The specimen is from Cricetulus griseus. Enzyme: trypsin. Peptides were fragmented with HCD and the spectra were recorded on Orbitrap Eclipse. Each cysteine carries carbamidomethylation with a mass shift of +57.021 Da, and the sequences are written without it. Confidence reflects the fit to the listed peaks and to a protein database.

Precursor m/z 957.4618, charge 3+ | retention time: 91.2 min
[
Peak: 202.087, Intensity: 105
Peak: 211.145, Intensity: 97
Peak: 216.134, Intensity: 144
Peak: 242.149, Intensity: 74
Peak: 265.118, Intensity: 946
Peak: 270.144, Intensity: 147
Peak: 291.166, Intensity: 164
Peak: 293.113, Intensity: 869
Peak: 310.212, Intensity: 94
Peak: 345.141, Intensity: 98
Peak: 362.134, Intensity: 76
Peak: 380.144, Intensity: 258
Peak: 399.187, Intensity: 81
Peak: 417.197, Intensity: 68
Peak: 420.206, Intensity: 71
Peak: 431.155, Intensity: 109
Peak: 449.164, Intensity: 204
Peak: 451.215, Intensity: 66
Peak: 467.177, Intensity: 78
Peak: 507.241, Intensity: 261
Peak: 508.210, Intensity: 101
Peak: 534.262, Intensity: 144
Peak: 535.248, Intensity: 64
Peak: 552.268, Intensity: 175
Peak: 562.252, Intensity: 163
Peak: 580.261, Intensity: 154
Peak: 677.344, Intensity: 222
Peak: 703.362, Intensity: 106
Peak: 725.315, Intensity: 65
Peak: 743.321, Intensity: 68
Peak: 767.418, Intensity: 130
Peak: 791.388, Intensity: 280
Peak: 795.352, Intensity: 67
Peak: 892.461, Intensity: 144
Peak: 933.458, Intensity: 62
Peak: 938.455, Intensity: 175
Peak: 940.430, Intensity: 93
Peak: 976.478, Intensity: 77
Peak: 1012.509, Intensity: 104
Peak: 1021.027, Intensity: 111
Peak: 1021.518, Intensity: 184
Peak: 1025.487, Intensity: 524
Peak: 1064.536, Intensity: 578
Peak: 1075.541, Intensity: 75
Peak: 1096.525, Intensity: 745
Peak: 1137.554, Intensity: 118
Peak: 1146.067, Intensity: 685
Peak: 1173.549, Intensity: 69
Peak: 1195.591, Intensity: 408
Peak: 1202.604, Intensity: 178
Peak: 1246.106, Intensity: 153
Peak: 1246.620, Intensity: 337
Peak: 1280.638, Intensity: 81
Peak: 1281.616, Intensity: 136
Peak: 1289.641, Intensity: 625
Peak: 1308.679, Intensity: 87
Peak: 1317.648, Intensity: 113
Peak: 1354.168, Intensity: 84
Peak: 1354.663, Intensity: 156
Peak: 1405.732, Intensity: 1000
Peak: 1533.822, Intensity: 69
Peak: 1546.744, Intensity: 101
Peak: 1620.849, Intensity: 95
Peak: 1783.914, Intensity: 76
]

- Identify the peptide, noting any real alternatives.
  YESSLYSQEYSKPIVASFNGLSEGSK (high)

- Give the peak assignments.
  {"291.166": "y3", "420.206": "y4", "507.241": "y5", "677.344": "y7", "791.388": "y8", "938.455": "y9", "1025.487": "y10", "1096.525": "y11", "1195.591": "y12", "1308.679": "y13", "1405.732": "y14", "703.362": "y14^2", "1533.822": "y15", "767.418": "y15^2", "1620.849": "y16", "1783.914": "y17", "892.461": "y17^2", "1021.027": "y19^2", "1064.536": "y20^2", "1146.067": "y21^2", "1202.604": "y22^2", "1246.106": "y23^2", "1289.641": "y24^2", "1354.168": "y25^2", "293.113": "b2", "380.144": "b3", "467.177": "b4", "580.261": "b5", "743.321": "b6", "216.134": "y2-H2O", "1012.509": "y19-NH3^2", "1137.554": "y21-NH3^2", "1280.638": "y24-H2O^2", "362.134": "b3-H2O", "449.164": "b4-H2O", "562.252": "b5-H2O", "725.315": "b6-H2O", "1281.616": "b23-H2O^2", "265.118": "a2", "552.268": "a5", "211.145": "int(PI)", "310.212": "int(PIV)", "345.141": "int(SQE)", "417.197": "int(ESSL)", "451.215": "int(SSLY)", "1354.663": "y25^2 iso1"}

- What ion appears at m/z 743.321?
  At m/z 743.321: b6, corresponding to the first 6 residues (YESSLY), charge 1+.

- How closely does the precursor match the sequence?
  Calc. m/z 957.4625, error -0.8 ppm.